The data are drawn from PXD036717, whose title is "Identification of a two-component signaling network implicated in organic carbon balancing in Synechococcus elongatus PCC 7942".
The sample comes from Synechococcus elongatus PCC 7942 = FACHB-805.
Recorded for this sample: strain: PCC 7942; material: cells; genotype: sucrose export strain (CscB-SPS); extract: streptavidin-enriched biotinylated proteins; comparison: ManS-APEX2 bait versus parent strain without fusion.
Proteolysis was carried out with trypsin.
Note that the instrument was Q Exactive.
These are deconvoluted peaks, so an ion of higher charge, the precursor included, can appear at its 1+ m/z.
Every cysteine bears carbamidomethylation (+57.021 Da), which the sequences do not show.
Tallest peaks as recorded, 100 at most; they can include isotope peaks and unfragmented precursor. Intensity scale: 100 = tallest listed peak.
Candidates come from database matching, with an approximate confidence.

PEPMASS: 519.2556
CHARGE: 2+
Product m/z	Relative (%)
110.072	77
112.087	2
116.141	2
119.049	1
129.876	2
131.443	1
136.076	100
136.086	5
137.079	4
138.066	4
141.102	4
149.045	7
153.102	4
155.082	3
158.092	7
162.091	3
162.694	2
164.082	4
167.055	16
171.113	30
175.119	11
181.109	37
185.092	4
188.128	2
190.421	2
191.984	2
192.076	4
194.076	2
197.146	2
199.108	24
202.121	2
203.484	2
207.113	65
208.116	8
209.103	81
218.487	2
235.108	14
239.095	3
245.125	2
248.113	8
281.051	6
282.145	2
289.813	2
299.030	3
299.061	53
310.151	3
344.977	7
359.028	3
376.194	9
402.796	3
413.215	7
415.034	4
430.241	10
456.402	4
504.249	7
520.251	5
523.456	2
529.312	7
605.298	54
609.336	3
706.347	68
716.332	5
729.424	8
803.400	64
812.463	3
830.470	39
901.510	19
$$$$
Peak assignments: y1 175.12 | y3 376.19 | y4 504.25 | y5 605.30 | y6 706.35 | y7 803.40 | b2 235.11 | y1-NH3 158.09 | y2-NH3 245.13 | a2 207.11 | int PT-CO 171.11 | int PT 199.11 | imm R-NH3 112.09 | imm Y 136.08 | imm Y isotope 137.08 | a2 isotope 208.12
Plausible peptides: {"YAPTTQNSR": 0.99}
Elemental formula: C43H68N14O16 | Calculated monoisotopic mass: 1036.4938 Da | Error: +2.8 ppm | Explained intensity: 49% | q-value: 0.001 | From protein: Phycobilisome rod-core linker polypeptide (Synpcc7942_2030, Q31LK9) | Protein positions: 8-16 | Organism: Synechococcus elongatus | Peptide ends: one end was not made by the enzyme